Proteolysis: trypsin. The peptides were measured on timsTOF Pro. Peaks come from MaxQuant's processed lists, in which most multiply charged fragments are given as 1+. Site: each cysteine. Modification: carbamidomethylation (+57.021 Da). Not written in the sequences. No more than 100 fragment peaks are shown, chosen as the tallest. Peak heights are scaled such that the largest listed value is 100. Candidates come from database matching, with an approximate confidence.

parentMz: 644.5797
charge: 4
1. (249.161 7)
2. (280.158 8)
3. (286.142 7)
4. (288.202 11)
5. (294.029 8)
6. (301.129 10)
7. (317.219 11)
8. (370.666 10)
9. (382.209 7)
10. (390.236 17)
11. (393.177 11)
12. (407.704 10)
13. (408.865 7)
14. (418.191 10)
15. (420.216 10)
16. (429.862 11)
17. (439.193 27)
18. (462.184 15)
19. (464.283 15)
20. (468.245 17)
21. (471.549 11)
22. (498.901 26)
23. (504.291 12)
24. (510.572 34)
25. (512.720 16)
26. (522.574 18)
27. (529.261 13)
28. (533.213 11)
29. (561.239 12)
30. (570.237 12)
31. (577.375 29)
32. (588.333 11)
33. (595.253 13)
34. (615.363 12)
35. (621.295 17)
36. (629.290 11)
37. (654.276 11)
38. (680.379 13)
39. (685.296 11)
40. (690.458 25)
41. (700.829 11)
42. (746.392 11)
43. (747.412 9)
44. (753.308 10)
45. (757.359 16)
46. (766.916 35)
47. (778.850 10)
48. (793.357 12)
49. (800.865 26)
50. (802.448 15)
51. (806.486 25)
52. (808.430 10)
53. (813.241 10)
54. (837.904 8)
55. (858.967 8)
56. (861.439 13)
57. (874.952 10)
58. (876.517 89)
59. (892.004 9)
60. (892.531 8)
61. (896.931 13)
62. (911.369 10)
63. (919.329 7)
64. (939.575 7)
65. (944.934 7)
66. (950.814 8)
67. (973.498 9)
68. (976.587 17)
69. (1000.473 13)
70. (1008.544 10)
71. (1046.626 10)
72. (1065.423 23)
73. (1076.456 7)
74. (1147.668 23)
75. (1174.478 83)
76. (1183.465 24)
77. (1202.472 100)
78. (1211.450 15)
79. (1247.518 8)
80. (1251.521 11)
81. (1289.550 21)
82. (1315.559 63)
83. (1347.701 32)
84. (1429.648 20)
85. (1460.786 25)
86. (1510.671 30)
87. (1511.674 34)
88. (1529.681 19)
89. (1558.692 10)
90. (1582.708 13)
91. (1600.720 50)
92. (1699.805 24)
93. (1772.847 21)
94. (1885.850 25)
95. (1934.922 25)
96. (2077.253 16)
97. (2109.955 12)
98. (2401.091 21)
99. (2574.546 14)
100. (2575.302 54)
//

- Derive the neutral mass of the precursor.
  Computed: 2574.290 Da. Method: (m/z − 1.00728) × 4.

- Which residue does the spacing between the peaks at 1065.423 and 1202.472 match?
  The distance between the peaks is 137.049, which fits the residue mass of histidine (H), 137.059.

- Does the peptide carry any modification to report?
  Yes. What should be reported: oxidation on M3.

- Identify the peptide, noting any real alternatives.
  DHM(+15.99)QQHSGQHLITAVADLLFGLK
How sure: probable

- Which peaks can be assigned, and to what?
  317.219 (y3) | 464.283 (y4) | 577.375 (y5) | 690.458 (y6) | 876.517 (y8) | 1046.626 (y10) | 1147.668 (y11) | 892.004 (y17 2+) | 1065.423 (b9) | 533.213 (b9 2+) | 1202.472 (b10) | 1315.559 (b11) | 439.193 (b11 3+) | 1529.681 (b13) | 510.572 (b13 3+) | 1600.720 (b14) | 800.865 (b14 2+) | 1699.805 (b15) | 1885.850 (b17) | 629.290 (b17 3+) | 1511.674 (b13-H2O) | 1582.708 (b14-H2O) | 1174.478 (a10) | 2575.302 (p)